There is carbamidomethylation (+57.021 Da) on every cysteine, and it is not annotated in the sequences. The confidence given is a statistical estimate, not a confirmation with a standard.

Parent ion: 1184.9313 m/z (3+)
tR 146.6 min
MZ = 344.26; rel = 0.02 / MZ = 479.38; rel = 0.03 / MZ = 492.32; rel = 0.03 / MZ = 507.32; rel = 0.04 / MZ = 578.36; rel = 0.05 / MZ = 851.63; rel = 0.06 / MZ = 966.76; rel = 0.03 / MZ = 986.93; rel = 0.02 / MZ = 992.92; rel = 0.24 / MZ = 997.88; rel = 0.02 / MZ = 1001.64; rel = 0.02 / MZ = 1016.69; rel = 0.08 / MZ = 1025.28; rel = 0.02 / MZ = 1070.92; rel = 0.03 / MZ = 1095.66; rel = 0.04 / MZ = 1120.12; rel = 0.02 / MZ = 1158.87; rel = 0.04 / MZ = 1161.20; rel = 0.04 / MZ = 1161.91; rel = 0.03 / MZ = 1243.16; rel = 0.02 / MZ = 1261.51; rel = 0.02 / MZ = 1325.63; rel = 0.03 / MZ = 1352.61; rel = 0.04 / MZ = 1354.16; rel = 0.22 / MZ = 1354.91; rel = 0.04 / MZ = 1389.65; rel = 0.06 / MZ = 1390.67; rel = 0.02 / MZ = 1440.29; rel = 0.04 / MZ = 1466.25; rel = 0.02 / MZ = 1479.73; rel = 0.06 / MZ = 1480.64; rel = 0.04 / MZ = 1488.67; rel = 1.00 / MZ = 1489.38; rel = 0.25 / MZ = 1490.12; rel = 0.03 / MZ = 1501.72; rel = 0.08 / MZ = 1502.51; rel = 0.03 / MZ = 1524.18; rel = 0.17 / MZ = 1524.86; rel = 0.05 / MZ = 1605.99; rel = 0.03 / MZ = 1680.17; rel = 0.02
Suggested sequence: [+26.0157]-LGFYAPTAGQEASQIATHFALEKEDFVLPGYR
How sure: 40%
Alternative assignments: something else [60%]
Measured neutral mass: 3551.772 Da
Fragment assignments: 492.32 = y4, 851.63 = y7, 966.76 = y8, 1095.66 = y9, 1352.61 = y11, 1161.20 = y20^2, 1261.51 = y22^2, 1354.16 = y24^2, 1389.65 = y25^2, 1488.67 = y27^2, 992.92 = y27^3, 1524.18 = y28^2, 1070.92 = y29^3, 344.26 = b3, 507.32 = b4, 578.36 = b5, 479.38 = a4

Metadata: Material from Bacillus subtilis subsp. subtilis str. 168 was analysed. Sample conditions: strain: 168 trp+; material: cells; extract: trypsin digest; method: LTQ Orbitrap Elite, CID. Protein digestion was performed with trypsin. Fragmentation method: CID. Fragment masses are of low resolution, good to about 0.5 m/z.